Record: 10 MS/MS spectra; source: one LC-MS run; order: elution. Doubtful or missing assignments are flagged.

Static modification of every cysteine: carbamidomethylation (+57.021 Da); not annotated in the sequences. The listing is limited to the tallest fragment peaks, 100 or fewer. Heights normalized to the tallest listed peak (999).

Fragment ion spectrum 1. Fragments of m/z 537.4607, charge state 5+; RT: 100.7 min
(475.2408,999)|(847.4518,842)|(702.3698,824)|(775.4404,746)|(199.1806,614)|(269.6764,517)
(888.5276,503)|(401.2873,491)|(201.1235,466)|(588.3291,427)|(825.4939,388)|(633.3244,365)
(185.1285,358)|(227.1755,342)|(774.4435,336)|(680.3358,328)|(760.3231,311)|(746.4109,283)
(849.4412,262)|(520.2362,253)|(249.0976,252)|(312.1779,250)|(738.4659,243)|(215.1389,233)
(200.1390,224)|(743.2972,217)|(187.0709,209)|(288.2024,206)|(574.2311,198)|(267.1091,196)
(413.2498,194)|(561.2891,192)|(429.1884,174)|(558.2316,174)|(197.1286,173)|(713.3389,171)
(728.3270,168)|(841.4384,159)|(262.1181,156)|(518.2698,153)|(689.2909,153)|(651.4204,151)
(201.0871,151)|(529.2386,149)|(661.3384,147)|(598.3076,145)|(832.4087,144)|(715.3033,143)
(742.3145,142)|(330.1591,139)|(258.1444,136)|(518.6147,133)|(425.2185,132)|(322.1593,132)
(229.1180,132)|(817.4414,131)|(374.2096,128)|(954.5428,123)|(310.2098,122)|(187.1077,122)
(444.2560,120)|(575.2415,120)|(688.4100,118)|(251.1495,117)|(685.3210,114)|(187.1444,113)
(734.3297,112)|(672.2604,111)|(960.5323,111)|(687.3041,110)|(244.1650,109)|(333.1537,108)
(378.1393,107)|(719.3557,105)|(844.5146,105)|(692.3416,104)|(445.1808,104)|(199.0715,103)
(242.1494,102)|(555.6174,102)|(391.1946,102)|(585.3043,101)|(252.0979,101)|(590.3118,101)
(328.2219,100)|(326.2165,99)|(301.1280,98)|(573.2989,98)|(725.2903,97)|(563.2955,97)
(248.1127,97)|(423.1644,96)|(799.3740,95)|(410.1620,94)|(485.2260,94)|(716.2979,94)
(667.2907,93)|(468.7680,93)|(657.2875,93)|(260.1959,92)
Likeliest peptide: YQH[+15.9949]ELEDAEGRADQAESSLHLIR (confidence 0.60); alternatively something else (confidence 0.40)
Observed mass: 2682.267 Da
Matched peaks:
y(2) 288.2024
y(3) 401.2873
y(4)++ 269.6764
y(5) 651.4204
y(5)++ 326.2165
y(6) 738.4659
y(7) 825.4939
y(7)++ 413.2498
y(8) 954.5428
y(14)+++ 518.2698
y(15)++ 841.4384
y(15)+++ 561.2891
b(3) 445.1808
b(4) 574.2311
b(5) 687.3041
b(21)+++ 799.3740
y(8)-H2O++ 468.7680
y(12)-H2O++ 661.3384

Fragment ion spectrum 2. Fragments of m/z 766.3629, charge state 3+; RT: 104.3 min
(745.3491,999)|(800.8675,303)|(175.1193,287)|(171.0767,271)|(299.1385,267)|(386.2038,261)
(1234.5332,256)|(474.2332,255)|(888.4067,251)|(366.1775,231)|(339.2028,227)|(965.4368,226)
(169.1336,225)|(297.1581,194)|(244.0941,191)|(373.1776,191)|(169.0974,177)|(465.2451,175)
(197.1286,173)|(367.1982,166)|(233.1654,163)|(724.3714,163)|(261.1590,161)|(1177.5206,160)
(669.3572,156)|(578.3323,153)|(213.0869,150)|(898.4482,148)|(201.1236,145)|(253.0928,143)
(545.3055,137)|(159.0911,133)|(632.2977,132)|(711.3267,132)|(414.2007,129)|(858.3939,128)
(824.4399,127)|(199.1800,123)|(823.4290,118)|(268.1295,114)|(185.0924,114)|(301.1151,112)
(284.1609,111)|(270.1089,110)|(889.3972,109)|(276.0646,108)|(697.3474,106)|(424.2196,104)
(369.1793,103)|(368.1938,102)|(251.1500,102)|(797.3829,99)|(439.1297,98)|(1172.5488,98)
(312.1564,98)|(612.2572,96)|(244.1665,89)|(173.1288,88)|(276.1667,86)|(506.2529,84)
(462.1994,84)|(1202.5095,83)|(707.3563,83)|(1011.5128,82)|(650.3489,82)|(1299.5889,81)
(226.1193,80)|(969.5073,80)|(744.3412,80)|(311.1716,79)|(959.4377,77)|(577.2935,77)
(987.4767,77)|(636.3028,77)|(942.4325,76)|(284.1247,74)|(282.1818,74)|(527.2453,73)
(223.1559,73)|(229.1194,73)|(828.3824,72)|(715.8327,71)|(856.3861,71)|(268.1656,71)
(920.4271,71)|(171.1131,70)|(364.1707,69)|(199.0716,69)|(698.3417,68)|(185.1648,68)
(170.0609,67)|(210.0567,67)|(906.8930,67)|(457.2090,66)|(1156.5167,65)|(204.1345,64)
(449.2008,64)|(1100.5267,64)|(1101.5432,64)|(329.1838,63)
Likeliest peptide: GADGLP[+15.9949]GLP[+15.9949]GPVGPDGYP[+15.9949]GTP[+15.9949]GER (confidence 0.75); alternatively something else (confidence 0.25)
Observed mass: 2296.067 Da
Matched peaks:
y(1) 175.1193
y(4) 474.2332
y(6) 632.2977
y(7) 745.3491
y(7)++ 373.1776
y(9) 965.4368
y(11) 1177.5206
y(12) 1234.5332
y(14)++ 715.8327
y(15)++ 744.3412
y(16)++ 800.8675
y(19)++ 942.4325
b(3) 244.0941
b(4) 301.1151
b(5) 414.2007
b(6) 527.2453
b(8) 697.3474
y(4)-NH3 457.2090
y(7)-H2O++ 364.1707
a(5) 386.2038
a(8) 669.3572
int P[+15.9949]GP 268.1295
int GPD 270.1089
int GLP[+15.9949] 284.1609
int GPVG 311.1716
int P[+15.9949]GPV 367.1982
int VGPD 369.1793
int P[+15.9949]GPVG 424.2196

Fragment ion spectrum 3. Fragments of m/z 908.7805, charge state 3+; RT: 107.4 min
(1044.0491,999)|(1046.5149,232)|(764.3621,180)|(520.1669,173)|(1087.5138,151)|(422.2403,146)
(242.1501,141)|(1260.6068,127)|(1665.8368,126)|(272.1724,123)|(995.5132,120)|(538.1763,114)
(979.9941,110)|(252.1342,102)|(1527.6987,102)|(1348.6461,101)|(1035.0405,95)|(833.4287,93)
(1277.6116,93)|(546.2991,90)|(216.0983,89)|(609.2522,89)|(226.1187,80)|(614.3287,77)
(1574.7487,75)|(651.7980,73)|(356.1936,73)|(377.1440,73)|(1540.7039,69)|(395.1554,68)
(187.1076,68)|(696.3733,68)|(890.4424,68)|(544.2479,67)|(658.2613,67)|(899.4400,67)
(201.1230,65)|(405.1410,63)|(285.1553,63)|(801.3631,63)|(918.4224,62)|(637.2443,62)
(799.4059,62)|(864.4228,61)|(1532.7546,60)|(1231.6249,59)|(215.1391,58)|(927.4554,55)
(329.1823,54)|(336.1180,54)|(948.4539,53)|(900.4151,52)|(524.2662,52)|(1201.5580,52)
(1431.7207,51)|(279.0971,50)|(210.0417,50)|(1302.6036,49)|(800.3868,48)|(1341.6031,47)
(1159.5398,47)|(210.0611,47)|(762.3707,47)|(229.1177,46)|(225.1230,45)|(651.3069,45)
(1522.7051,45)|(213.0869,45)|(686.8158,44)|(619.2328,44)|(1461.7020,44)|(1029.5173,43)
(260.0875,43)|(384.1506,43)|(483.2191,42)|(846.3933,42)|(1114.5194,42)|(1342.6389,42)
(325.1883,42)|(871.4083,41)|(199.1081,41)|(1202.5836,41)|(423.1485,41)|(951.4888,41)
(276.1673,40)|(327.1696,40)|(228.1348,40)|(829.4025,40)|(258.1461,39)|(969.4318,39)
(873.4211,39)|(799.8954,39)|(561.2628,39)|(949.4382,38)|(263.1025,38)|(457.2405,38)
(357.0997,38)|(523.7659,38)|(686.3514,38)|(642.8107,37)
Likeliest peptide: SN[+0.9840]GYDVPPLNPHSIQVNEEREISK isolated at M+1 (confidence 0.65); alternatively something else (confidence 0.35)
Observed mass: 2723.320 Da (M+1 peak)
Matched peaks:
y(7) 890.4424
y(10) 1231.6249
y(12) 1431.7207
y(14) 1665.8368
y(14)++ 833.4287
y(17)++ 995.5132
y(18)++ 1044.0491
b(3) 260.0875
b(4) 423.1485
b(5) 538.1763
b(6) 637.2443
y(7)-NH3 873.4211
y(18)-H2O++ 1035.0405
b(4)-H2O 405.1410
b(5)-H2O 520.1669
b(6)-H2O 619.2328
a(4) 395.1554
a(6) 609.2522
int PLN 325.1883
int SIQ 329.1823
int N[+0.9840]GY 336.1180
int PPLN 422.2403

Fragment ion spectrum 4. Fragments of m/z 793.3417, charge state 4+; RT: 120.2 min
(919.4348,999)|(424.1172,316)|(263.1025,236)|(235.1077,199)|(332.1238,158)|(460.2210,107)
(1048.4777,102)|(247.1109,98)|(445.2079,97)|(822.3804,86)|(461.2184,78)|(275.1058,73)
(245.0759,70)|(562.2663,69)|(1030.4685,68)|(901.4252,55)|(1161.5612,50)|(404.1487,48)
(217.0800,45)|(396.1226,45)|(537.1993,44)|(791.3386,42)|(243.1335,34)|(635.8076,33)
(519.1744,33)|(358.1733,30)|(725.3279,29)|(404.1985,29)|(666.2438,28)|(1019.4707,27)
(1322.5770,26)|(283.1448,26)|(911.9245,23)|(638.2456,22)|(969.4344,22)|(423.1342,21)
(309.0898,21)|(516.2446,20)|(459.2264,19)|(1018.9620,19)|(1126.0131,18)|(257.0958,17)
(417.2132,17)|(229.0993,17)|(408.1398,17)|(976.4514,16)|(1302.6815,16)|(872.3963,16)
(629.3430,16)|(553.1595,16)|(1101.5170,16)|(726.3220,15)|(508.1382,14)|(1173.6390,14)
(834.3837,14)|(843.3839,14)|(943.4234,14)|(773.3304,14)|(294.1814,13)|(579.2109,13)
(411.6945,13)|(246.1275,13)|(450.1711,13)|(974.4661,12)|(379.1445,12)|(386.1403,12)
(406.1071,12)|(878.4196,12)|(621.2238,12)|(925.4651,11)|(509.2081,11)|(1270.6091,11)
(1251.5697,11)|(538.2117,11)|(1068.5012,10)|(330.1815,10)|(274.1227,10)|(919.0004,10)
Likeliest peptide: DEYFN[+0.9840]SYDVVDHNSVDERFGTEEQFK (confidence 0.80); alternatively DEYFNSYDVVDHNSVDERFGTEEQFK isolated at M+1 (confidence 0.10)
Either deamidation, or the instrument picked a heavier isotope.
Species: Caenorhabditis elegans
Observed mass: 3169.338 Da
Matched peaks (top candidate):
y(2) 294.1814
y(10) 1270.6091
y(10)++ 635.8076
y(14)++ 843.3839
y(15)++ 911.9245
y(16)++ 969.4344
y(17)++ 1018.9620
y(18)++ 1068.5012
y(19)++ 1126.0131
y(21)+++ 834.3837
b(2) 245.0759
b(3) 408.1398
b(4)-H2O 537.1993
a(2) 217.0800
y(17)++ M+1 1019.4707

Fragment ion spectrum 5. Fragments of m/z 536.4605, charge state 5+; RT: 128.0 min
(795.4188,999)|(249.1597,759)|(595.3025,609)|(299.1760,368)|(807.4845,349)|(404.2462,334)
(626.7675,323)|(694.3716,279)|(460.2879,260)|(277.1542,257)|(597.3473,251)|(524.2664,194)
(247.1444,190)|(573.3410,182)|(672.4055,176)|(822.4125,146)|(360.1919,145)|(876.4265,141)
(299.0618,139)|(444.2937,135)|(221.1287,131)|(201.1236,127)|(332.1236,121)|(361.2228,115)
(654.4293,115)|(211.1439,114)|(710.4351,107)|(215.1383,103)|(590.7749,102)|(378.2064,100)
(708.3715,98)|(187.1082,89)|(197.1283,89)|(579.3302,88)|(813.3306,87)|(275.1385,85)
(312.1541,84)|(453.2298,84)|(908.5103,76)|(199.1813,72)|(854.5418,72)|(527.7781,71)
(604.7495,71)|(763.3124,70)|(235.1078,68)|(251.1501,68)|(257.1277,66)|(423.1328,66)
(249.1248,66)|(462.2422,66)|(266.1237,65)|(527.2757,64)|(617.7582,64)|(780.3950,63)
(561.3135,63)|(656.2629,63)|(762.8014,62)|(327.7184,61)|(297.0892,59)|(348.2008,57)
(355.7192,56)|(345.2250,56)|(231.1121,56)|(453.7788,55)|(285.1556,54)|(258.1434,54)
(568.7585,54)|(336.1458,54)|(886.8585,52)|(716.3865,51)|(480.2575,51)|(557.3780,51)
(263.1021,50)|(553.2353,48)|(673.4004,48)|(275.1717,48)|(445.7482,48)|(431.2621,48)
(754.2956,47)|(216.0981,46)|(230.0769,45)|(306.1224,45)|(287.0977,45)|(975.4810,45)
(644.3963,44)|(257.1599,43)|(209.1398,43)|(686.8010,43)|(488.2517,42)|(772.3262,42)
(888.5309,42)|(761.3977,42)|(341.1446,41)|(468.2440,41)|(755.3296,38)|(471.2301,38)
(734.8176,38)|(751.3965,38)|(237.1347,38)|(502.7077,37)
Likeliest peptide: FTVNLHTNTADFSGNDVPLHVSVR plus a calcium ion in place of two protons (+37.947 Da), site not determined (confidence 0.40); alternatively something else (confidence 0.60)
Observed mass: 2677.266 Da
Matched peaks:
y(3) 361.2228
y(4) 460.2879
y(5) 597.3473
y(5)++ 299.1760
y(6) 710.4351
y(6)++ 355.7192
y(7) 807.4845
y(7)++ 404.2462
y(8)++ 453.7788
b(2) 249.1248
b(4) 462.2422
b(11)++ 626.7675
b(14)++ 772.3262
b(16)++ 886.8585
y(2)-NH3 257.1599
y(5)-H2O 579.3302
y(8)-H2O 888.5309
b(2)-H2O 231.1121
b(6)-H2O 694.3716
b(7)-H2O 795.4188
b(11)-H2O++ 617.7582
b(13)-H2O++ 734.8176
b(14)-H2O++ 763.3124
a(2) 221.1287
int GND 287.0977
int DVP 312.1541
int PLH 348.2008

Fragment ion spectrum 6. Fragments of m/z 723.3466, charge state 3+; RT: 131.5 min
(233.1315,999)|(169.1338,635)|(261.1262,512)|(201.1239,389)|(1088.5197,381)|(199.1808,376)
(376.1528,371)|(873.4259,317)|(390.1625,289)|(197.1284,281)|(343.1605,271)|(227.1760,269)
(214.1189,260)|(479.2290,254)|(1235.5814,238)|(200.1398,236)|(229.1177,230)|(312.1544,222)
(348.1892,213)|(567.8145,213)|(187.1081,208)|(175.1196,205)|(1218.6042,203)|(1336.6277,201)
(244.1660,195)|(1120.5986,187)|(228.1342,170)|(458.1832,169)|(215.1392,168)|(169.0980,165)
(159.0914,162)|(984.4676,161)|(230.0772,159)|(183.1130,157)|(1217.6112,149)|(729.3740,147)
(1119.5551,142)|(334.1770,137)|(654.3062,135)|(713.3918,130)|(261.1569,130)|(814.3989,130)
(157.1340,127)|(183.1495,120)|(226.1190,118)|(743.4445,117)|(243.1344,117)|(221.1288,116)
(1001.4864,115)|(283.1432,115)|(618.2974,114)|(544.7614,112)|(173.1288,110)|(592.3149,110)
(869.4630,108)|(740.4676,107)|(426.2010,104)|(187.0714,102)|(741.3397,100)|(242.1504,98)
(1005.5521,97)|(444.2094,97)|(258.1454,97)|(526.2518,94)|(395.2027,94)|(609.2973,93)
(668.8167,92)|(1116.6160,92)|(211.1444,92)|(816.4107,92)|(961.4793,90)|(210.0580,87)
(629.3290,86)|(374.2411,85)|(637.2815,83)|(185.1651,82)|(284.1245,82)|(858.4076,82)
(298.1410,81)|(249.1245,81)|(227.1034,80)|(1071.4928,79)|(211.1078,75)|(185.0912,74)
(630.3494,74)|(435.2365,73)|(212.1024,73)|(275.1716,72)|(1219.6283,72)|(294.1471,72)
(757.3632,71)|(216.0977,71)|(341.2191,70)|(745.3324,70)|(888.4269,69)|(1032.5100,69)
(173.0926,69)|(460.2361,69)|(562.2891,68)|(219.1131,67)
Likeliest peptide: M[+15.9949]LDLNDLTFSQGSHLMSNK isolated at M+1 (confidence 0.99)
Species: Caenorhabditis elegans
Observed mass: 2167.018 Da (M+1 peak)
Order taken from the database: M1-L2, L4-L7, N18-K19
Matched peaks:
y(2) 261.1569
y(3) 348.1892
y(4) 479.2290
y(5) 592.3149
y(6) 729.3740
y(7) 816.4107
y(8) 873.4259
y(9) 1001.4864
y(10) 1088.5197
y(10)++ 544.7614
y(11) 1235.5814
y(11)++ 618.2974
y(12) 1336.6277
y(12)++ 668.8167
b(2) 261.1262
b(3) 376.1528
y(9)-NH3 984.4676
y(10)-NH3 1071.4928
y(11)-H2O++ 609.2973
b(2)-CH4SO 197.1284
b(3)-CH4SO 312.1544
b(6)-CH4SO 654.3062
a(2) 233.1315
int DLN 343.1605
int GSHL 395.2027
int NDLT 444.2094

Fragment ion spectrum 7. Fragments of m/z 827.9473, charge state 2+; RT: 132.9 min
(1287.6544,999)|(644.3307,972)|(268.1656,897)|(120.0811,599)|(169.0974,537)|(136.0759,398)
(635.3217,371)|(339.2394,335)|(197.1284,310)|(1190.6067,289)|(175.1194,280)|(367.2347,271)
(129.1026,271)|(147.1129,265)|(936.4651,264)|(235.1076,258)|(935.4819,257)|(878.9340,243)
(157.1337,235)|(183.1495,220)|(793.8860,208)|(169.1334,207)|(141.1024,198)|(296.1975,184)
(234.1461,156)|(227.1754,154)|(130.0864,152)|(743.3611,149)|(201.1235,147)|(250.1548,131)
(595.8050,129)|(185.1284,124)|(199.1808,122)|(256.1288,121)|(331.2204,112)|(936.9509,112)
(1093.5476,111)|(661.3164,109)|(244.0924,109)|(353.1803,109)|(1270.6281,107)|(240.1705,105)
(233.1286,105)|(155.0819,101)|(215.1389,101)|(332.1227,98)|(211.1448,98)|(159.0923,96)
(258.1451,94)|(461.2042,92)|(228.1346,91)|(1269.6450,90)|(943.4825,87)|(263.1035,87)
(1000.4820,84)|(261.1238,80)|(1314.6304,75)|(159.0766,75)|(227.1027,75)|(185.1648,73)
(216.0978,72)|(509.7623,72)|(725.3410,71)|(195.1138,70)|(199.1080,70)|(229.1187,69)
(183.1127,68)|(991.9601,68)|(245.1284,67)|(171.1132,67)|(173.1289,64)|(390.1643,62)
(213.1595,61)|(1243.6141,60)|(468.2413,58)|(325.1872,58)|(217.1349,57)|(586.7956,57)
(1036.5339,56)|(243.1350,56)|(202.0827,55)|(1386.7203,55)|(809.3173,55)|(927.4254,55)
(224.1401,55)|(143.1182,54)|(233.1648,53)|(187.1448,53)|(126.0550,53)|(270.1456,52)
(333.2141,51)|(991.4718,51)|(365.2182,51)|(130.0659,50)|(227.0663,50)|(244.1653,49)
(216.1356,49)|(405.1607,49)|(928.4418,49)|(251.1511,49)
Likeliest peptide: APVVPPGTPISNAFMR isolated at M+1 (confidence 0.99)
Species: Caenorhabditis elegans
Observed mass: 1653.880 Da (M+1 peak)
Order taken from the database: A1-P2, P9-I10, S11-M15
Matched peaks:
y(1) 175.1194
y(6) 725.3410
y(8) 935.4819
y(8)++ 468.2413
y(9) 1036.5339
y(10) 1093.5476
y(11) 1190.6067
y(11)++ 595.8050
y(12) 1287.6544
y(12)++ 644.3307
y(13) 1386.7203
b(2) 169.0974
b(3) 268.1656
b(4) 367.2347
y(9)-H2O++ 509.7623
y(11)-H2O++ 586.7956
y(12)-H2O 1269.6450
y(12)-NH3 1270.6281
y(12)-H2O++ 635.3217
b(3)-H2O 250.1548
a(2) 141.1024
a(3) 240.1705
a(4) 339.2394
int PG 155.0819
int GT 159.0766
int PV-CO 169.1334
int TP-CO 171.1132
int IS-CO 173.1289
int IS-H2O 183.1127
int PI-CO 183.1495
int PP 195.1138
int PV 197.1284
int TP 199.1080
int IS 201.1235
int SN 202.0827
int PI 211.1448
int PGT 256.1288
int PVV 296.1975
int PPGT 353.1803
imm F 120.0811

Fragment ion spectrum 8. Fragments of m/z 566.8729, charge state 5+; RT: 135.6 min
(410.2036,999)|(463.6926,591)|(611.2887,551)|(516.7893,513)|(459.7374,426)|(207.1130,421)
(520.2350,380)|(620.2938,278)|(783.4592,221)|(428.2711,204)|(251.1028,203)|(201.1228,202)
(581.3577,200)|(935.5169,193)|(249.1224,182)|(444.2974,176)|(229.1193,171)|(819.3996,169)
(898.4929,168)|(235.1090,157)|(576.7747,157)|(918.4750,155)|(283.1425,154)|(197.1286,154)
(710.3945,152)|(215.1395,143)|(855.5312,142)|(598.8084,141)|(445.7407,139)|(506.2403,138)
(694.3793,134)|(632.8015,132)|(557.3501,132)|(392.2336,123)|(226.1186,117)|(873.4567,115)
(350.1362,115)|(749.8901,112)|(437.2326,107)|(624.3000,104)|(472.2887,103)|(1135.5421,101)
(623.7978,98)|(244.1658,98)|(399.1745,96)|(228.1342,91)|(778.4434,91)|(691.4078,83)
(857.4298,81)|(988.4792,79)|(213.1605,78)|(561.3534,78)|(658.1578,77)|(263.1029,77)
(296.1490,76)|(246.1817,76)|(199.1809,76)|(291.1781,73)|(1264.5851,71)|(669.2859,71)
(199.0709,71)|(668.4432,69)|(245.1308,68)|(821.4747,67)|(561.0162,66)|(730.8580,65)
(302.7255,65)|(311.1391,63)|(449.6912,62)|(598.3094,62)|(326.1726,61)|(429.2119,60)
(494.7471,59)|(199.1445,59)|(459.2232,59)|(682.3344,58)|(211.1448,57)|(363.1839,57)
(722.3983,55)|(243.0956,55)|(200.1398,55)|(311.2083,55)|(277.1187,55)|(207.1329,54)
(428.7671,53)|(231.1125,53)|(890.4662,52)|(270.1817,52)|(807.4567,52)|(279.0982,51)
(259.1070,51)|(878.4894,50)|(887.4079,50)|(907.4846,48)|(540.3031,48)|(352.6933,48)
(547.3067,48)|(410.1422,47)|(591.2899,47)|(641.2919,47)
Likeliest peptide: MN[+0.9840]REHQELLSMPVEFDYEHGLVR (confidence 0.90)
Species: Caenorhabditis elegans
Observed mass: 2829.328 Da
Order taken from the database: M1-H5, G20-R23
Matched peaks:
y(4) 444.2974
y(5) 581.3577
y(5)++ 291.1781
y(6) 710.3945
y(7) 873.4567
y(7)++ 437.2326
y(8) 988.4792
y(8)++ 494.7471
y(9) 1135.5421
y(10) 1264.5851
y(10)++ 632.8015
y(11)++ 682.3344
y(12)++ 730.8580
b(5) 669.2859
b(6)++ 399.1745
b(7)++ 463.6926
b(8)++ 520.2350
b(9)++ 576.7747
b(10)++ 620.2938
y(10)-H2O++ 623.7978
y(10)-NH3++ 624.3000
b(10)-H2O++ 611.2887
int GLV 270.1817
int PVE 326.1726

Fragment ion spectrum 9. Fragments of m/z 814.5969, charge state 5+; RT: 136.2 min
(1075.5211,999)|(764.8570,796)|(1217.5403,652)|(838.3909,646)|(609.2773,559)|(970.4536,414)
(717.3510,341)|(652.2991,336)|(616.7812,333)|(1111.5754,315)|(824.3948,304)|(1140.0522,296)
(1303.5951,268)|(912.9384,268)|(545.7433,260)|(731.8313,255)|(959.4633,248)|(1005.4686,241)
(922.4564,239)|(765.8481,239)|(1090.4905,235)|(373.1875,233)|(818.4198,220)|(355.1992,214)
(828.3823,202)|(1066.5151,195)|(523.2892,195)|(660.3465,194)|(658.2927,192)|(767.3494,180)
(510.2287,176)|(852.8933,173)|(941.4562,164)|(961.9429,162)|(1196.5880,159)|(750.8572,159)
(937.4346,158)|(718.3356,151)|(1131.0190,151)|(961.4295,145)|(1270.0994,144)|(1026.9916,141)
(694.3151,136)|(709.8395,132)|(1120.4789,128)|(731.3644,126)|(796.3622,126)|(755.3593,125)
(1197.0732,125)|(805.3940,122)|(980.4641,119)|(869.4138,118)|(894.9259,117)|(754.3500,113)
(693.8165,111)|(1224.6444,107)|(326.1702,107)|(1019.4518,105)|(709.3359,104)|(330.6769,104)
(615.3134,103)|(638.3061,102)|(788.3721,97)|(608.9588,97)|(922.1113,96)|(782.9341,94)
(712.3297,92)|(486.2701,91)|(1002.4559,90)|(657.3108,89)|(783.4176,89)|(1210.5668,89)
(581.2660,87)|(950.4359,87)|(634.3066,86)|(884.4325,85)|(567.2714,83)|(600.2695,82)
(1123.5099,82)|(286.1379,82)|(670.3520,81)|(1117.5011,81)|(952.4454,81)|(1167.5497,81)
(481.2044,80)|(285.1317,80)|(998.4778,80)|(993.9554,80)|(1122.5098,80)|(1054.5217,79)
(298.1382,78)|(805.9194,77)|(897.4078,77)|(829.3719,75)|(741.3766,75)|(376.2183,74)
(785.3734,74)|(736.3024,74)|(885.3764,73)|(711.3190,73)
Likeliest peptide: AAAPEKPDAEHDAPQFIEPLDSIDRMEFQSAHFQTK isolated at M+2 (confidence 0.90)
Species: Caenorhabditis elegans
Observed mass: 4067.948 Da (M+2 peak)
Order taken from the database: A1-E10, P14-Q15, I23-D24, R25-Q29, S30-A31, Q34-K36
Matched peaks:
y(3) 376.2183
y(4) 523.2892
y(5) 660.3465
y(5)++ 330.6769
y(7) 818.4198
y(12)++ 755.3593
y(14)++ 869.4138
y(15)++ 912.9384
y(15)+++ 608.9588
y(16)++ 970.4536
y(17)++ 1026.9916
y(18)++ 1075.5211
y(18)+++ 717.3510
y(19)++ 1140.0522
y(20)++ 1196.5880
y(21)++ 1270.0994
y(23)+++ 922.1113
b(10) 980.4641
b(11)+++ 373.1875
b(12)++ 616.7812
b(13) 1303.5951
b(13)++ 652.2991
b(15)++ 764.8570
b(16)++ 838.3909
b(17)++ 894.9259
b(18)++ 959.4633
y(16)-H2O++ 961.4295
y(16)-NH3++ 961.9429
y(18)-H2O++ 1066.5151
y(19)-H2O++ 1131.0190
b(16)-H2O++ 829.3719
b(18)-H2O++ 950.4359
int APE 298.1382
int PLD 326.1702
int PEK 355.1992
int PQFI 486.2701
int PQFIE 615.3134

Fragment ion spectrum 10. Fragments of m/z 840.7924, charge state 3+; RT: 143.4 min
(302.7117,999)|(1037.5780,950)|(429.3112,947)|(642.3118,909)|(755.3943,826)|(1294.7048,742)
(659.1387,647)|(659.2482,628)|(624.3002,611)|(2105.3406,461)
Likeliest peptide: FYIAEM[+15.9949]VLAIDSLHRLGYVHR isolated at M+1 (confidence 0.30); alternatively something else (confidence 0.70)
Observed mass: 2519.355 Da (M+1 peak)
Matched peaks:
y(8) 1037.5780
b(5) 624.3002

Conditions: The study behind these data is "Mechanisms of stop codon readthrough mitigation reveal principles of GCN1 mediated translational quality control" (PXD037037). Species listed for the study: Caenorhabditis elegans and Homo sapiens. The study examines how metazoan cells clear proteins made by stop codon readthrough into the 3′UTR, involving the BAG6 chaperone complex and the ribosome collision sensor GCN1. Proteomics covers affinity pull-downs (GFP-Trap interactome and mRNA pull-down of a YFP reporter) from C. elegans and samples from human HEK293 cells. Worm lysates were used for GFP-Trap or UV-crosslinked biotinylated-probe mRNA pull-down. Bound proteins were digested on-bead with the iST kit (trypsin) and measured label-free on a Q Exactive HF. The protein sample was treated with trypsin for digestion. Instrument: Q Exactive HF, HCD.